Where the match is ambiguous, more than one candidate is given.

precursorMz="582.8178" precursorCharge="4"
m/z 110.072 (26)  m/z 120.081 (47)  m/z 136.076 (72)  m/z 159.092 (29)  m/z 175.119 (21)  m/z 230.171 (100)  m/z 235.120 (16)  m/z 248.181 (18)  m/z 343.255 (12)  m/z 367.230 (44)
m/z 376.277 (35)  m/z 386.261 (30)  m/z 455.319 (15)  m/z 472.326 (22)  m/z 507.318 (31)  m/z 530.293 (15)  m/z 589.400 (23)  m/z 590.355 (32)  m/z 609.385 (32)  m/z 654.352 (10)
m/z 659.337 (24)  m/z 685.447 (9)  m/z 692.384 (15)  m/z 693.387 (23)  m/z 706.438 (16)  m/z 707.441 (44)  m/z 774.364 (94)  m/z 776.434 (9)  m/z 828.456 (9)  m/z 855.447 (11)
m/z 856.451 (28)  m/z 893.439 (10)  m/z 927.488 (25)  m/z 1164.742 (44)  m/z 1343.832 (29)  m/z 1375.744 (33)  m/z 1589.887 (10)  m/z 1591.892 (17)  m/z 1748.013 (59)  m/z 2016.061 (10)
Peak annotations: y(1) +K(tmt) at 376.277 | y(2) +M at 507.318 | y(3) +M(ox) at 654.352 | b(1) +(tmt)-H at 367.230 | b(2) +Y at 530.293 | b(3) +E at 659.337 | b(4) +D at 774.364 | b(7) +FPK(tmt) at 1375.744 | y(3)-CH4SO at 590.355 | y(4)-CH4SO at 776.434 | y(7)-CH4SO at 1343.832 | int PK(tmt) at 455.319 | immonium H at 110.072 | immonium F at 120.081 | immonium Y at 136.076 | immonium W at 159.092 | cleaved tag at 230.171
Call: (tmt)-HYEDFPK(tmt)LWM(ox)MK(tmt), very strong
Molecular formula: C101[13C]12H169N20[15N]3O25S2
Calculated mass: 2327.2415 Da
Precursor error: +0.3 ppm
Intensity explained: 56%
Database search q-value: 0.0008
Measured neutral mass: 2327.242 Da
Order taken from the database: F5-K7, L8-W9

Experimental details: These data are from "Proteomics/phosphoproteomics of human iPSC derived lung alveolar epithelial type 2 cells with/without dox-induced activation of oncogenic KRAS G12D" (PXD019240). Sample source (organism): Homo sapiens. Recorded for this sample: strain: iPSC line with NKX2-1 GFP and SFTPC tdTomato reporters; material: iPSC-derived alveolar epithelial type 2 cells; genotype: doxycycline-inducible KRAS G12D in AAVS1; extract: whole proteome; tmt mix: doxycycline vs vehicle. Digestion protease: trypsin. The instrument in this experiment was Q Exactive HF-X. Fragments with a clear isotope pattern were recalculated as singly charged ions.